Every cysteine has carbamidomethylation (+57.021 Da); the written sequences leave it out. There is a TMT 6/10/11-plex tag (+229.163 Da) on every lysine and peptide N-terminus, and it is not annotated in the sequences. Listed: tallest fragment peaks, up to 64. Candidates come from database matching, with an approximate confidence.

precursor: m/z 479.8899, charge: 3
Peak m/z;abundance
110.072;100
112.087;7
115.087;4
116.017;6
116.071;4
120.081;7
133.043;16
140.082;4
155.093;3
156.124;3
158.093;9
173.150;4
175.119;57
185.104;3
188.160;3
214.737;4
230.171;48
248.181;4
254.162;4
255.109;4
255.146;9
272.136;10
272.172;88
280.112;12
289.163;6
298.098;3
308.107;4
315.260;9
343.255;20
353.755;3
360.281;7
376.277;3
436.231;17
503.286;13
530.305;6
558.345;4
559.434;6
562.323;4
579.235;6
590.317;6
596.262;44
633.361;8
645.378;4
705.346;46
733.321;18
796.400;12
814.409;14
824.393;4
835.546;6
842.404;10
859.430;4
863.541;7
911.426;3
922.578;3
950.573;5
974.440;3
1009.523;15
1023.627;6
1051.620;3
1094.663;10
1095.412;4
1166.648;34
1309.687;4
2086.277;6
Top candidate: LCSDHCFNR
Conf.: 99%
PTMs: only the fixed ones | Chemical formula: C56[13C]4H93N18[15N]O18S2 | Monoisotopic mass: 1436.6492 Da | Explained intensity: 61% | Cleavages seen: 8 of 8 | Taxon: Homo sapiens | Measured neutral mass: 1436.648 Da
Fragment assignments:
| m/z | ion |
|---|---|
| 110.072 | imm. H |
| 112.087 | imm. R-NH3 |
| 120.081 | imm. F |
| 133.043 | imm. C(cam) |
| 158.093 | y1-NH3 |
| 175.119 | y1 |
| 230.171 | whole tag |
| 272.136 | y2-NH3 |
| 280.112 | internal CF-CO |
| 289.163 | y2 |
| 298.098 | internal HC |
| 308.107 | internal CF |
| 315.260 | a1 |
| 343.255 | b1 |
| 436.231 | y3 |
| 503.286 | b2 |
| 562.323 | a3 |
| 579.235 | y4-NH3 |
| 590.317 | b3 |
| 596.262 | y4 |
| 705.346 | b4 |
| 733.321 | y5 |
| 814.409 | a5 |
| 824.393 | b5-H2O |
| 842.404 | b5 |
| 1095.412 | y8 |

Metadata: The biological material was derived from Homo sapiens. Sample conditions: strain: iPSC line with NKX2-1 GFP and SFTPC tdTomato reporters; material: iPSC-derived alveolar epithelial type 2 cells; genotype: doxycycline-inducible KRAS G12D in AAVS1; extract: whole proteome; tmt mix: doxycycline vs vehicle. The protein sample was treated with trypsin for digestion. What were the spectra measured on? Q Exactive HF-X. Charge deconvolution was applied to those fragments whose charge was readable.